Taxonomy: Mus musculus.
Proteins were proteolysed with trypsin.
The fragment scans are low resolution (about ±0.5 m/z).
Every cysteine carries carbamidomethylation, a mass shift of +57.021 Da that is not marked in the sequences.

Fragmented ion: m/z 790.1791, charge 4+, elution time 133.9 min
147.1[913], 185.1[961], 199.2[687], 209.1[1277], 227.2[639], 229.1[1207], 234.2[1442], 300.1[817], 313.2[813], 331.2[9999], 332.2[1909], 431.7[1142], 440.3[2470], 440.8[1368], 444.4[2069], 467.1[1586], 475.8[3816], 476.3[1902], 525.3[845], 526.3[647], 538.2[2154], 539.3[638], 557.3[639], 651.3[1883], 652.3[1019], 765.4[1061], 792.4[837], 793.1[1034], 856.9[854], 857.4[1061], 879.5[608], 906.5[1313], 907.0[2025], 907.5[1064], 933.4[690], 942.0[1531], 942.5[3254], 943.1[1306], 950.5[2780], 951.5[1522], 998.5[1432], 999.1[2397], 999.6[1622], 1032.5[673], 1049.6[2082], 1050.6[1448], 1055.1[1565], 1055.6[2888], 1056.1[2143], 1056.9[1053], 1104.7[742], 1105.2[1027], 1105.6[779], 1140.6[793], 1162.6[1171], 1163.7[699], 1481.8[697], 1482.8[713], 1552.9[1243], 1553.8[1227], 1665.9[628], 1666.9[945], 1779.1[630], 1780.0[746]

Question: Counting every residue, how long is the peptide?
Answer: 30 residues.

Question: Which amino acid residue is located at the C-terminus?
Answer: The residue is lysine (K).

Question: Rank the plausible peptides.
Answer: AHGGTNINNAVLLAVELLDRSNQAELLPSK [near certain]

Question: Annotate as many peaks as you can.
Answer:
  147.1 y1
  234.2 y2
  331.2 y3
  444.4 y4
  557.3 y5
  999.6 y9
  857.4 y15²⁺
  942.0 y17²⁺
  998.5 y18²⁺
  1055.1 y19²⁺
  1104.7 y20²⁺
  1140.6 y21²⁺
  209.1 b2
  538.2 b6
  651.3 b7
  765.4 b8
  879.5 b9
  440.3 b9²⁺
  950.5 b10
  475.8 b10²⁺
  1049.6 b11
  525.3 b11²⁺
  1162.6 b12
  313.2 y3-H2O
  933.4 b10-NH3
  1032.5 b11-NH3
  539.3 b6 M+1
  652.3 b7 M+1
  951.5 b10 M+1
  1050.6 b11 M+1
  1163.7 b12 M+1

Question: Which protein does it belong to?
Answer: Inter alpha-trypsin inhibitor, heavy chain 4 (Itih4, A6X935), residues 346 to 375.